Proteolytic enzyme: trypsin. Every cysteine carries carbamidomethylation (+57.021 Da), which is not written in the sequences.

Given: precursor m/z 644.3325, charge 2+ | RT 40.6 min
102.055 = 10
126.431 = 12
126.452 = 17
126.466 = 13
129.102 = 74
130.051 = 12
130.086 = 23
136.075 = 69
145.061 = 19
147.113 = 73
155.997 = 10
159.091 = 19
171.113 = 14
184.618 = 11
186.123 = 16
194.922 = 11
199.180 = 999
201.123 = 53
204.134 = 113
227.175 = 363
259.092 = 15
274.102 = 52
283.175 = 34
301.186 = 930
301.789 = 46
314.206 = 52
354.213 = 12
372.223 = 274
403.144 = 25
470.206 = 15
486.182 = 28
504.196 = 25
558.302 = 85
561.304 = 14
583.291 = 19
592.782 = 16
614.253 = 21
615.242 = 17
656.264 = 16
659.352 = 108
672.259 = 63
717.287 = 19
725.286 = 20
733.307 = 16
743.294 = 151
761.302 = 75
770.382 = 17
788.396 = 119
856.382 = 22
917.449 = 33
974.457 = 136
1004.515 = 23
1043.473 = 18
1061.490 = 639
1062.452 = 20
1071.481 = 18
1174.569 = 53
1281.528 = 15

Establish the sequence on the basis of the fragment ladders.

The precursor ion at m/z 644.3325 carries charge 2+, so its neutral mass is 1286.650 Da.

y ladder as read from the C-terminus, with water plus a proton (19.018) as the base:
y1 147.113: +128.095 = K
y2 204.134: +57.021 = G
y3 301.186: +97.052 = P
y4 372.223: +71.037 = A
y5 558.302: +186.079 = W
y6 659.352: +101.050 = T
y7 788.396: +129.044 = E
y 974.457: +186.061 = perhaps W, or A + D, or E + G (order unknown)
y 1061.490: +87.033 = S
y 1174.569: +113.079 = L/I
What is left from the last y ion to MH+: 113.09 = L/I

b series from the N-terminal end, starting value H+ (1.007):
b2 227.175: +226.168 = perhaps L/I + L/I
b3 314.206: +87.031 = S

Putting the steps together: LLS{186.061}ETWAPGK. This is not a full sequence. Read L as L or I.

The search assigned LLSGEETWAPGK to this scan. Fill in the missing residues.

186.061 = GE (calculated 186.064)
The whole peptide comes to 1286.651 Da, against 1286.650 measured.

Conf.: very strong, 99%
Labelled peaks: 199.180 (a2), 301.186 (y3), 1061.490 (y10), 227.175 (b2), 372.223 (y4), 974.457 (y9), 788.396 (y7), 204.134 (y2), 659.352 (y6), 558.302 (y5), 129.102 (y1-H2O), 147.113 (y1), 201.123 (int(LS)), 1174.569 (y11), 274.102 (int(SGE)), 314.206 (b3), 283.175 (y3-H2O), 403.144 (int(SGEE)), 130.086 (y1-NH3), 159.091 (imm W), 145.061 (int(SG)), 1043.473 (y10-H2O), 770.382 (y7-H2O), 186.123 (y2-H2O), 259.092 (int(EE)), 354.213 (y4-H2O), 102.055 (imm E)